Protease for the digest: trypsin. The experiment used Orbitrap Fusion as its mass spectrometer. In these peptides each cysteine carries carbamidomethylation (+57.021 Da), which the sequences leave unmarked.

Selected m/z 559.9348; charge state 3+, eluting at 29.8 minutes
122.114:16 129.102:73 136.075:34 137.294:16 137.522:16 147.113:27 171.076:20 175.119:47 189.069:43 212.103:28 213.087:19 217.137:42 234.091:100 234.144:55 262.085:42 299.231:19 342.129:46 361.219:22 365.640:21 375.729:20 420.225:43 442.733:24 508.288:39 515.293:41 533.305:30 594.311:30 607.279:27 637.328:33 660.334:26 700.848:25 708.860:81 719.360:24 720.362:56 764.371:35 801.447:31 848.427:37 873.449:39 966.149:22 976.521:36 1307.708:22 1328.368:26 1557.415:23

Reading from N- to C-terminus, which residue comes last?
Lysine, symbol K.

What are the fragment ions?
y1-H2O (129.10); y1 (147.11); a2 (234.09); y2 (234.14); b2 (262.09); PDE internal (342.13); y3 (420.23); y4-H2O (515.29); y4 (533.31); y10-NH3++ (594.31); y11++ (660.33); y12++ (708.86); y7 (848.43); y8 (976.52)

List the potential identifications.
CTPDEVKNNSLWSK (0.99)

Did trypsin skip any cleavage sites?
Yes, 1; the enzyme did not cut after K7.

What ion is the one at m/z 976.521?
Peak m/z 976.521 -> y8: the last 8 residues (KNNSLWSK), charge 1+.

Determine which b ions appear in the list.
b2.

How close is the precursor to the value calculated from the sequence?
A theoretical m/z of 559.9349 puts the error at -0.1 ppm.